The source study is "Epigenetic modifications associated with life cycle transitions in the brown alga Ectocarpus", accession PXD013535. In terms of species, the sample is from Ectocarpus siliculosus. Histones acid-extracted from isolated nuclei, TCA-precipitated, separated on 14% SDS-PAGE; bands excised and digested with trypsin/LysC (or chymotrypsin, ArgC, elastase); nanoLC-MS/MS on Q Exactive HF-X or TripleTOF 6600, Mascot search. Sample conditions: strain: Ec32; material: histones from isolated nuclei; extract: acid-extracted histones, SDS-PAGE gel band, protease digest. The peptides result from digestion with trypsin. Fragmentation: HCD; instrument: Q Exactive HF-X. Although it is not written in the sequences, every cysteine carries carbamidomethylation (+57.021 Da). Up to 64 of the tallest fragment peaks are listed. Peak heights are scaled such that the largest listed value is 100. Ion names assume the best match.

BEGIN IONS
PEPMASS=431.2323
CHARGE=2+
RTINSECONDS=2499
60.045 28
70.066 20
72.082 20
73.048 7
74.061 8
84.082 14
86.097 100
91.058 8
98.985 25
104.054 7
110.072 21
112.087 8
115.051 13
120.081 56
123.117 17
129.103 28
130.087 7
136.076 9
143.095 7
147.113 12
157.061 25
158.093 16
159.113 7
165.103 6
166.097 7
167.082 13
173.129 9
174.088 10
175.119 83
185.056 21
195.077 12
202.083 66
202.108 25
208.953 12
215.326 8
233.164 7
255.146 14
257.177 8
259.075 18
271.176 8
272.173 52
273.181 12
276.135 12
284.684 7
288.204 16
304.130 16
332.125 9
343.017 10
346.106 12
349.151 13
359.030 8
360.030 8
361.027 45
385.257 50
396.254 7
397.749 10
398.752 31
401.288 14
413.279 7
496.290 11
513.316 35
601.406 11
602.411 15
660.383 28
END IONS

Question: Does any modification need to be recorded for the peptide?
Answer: The answer is no.

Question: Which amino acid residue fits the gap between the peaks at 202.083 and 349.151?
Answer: It works out to 147.068, which fits phenylalanine (F) (residue mass 147.068).

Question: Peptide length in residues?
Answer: A total of 7 residues.

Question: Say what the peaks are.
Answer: a1 (60.045), P immonium (70.066), L/I immonium (86.097), R-NH3 immonium (112.087), F immonium (120.081), y1-NH3 (158.093), a2 (174.088), y1 (175.119), b2-NH3 (185.056), b2 (202.083), y2-NH3 (255.146), y2 (272.173), int. FQ (276.135), b3-NH3 (332.125), b3 (349.151), y3 (385.257), y4-NH3 (496.290), y4 (513.316), y5 (660.383)

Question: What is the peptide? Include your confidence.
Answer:
- SNFQLPR | high, 99%

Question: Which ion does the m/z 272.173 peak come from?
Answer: m/z 272.173 represents y2, namely the last 2 residues (PR), charge 1+.

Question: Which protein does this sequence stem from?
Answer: Large ribosomal subunit protein uL4 C-terminal domain-containing protein (Esi_0454_0002, D7G1N6), residues 273 to 279.